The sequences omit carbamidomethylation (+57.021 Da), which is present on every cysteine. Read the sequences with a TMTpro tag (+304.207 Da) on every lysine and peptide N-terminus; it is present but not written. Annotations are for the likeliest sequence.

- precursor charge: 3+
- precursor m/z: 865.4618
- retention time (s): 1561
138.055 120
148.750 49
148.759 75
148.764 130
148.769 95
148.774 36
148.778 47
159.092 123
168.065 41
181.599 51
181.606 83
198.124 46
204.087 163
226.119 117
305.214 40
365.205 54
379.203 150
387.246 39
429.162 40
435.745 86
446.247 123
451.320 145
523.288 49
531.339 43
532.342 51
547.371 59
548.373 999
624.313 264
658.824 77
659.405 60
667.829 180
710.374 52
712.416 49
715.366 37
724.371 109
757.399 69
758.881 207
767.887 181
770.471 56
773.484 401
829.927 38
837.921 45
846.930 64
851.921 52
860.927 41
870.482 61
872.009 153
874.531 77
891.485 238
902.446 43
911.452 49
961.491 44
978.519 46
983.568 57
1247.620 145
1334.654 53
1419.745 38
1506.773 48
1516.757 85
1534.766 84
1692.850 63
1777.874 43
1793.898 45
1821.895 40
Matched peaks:
548.37 → y2+
773.48 → y4+
624.31 → b9++
891.49 → b5+
758.88 → b12-H2O++
767.89 → b12++
667.83 → b10++
451.32 → y1+
1247.62 → b9+
446.25 → b5++
159.09 → imm(W)
226.12 → internal-PQ
724.37 → b11++
1516.76 → b12-H2O+
1534.77 → b12+
874.53 → y5+
658.82 → b10-H2O++
659.41 → y3-NH3+
1334.65 → b10+
851.92 → b13-H2O++
911.45 → b14++
1506.77 → a12+
198.12 → internal-PQ-CO
978.52 → b6+
1793.90 → a14+
961.49 → b6-NH3+
902.45 → b14-H2O++
860.93 → b13++
305.21 → tag ion
1821.90 → b14+
387.25 → y4++
715.37 → b11-H2O++
Call: RSEVDSPGDSLSWTPQPK
Match probability: 0.99
Modified residues: only the fixed ones | Chemical formula: C101[13C]14H182N26[15N]4O37 | Monoisotopic mass: 2593.3633 Da | Mass error: +0.1 ppm | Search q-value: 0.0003

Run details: Species: Mus musculus. Experimental condition: multiplex: pooled TMTpro-16plex channels of mixed experimental conditions. Protein cleavage by trypsin. Acquisition details: instrument Orbitrap Eclipse, fragmentation HCD.